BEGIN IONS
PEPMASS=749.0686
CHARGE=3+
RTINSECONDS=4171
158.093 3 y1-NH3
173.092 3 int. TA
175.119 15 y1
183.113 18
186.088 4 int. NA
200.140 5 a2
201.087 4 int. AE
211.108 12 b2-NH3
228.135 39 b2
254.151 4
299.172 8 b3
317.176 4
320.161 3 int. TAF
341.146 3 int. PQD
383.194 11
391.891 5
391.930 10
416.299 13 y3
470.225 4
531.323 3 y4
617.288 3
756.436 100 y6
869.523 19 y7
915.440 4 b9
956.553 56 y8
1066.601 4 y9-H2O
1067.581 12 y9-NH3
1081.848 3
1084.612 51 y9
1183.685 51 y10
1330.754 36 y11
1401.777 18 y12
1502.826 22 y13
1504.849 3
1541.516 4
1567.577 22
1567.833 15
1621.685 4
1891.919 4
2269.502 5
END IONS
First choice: LNAESDLTAFVQSLPQDIKR
Match probability: 99%
PTMs: none
Monoisotopic mass: 2244.1750 Da
Error: +4.0 ppm
Cleavages seen: 13 of 19
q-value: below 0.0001
From protein: Transforming growth factor-beta-induced protein ig-h3 (A0A3Q0KT37)
Protein positions: 228-247
Species: Schistosoma mansoni
Precursor neutral mass: 2244.184 Da
Residues the ladder does not order: L1-N2, E4-L7, P15-Q16, I18-K19

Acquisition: The biological material was derived from Schistosoma mansoni. Sample details: material: esophageal fragment; time: adult, 45 days after mouse infection. Enzymatic digestion was performed using trypsin.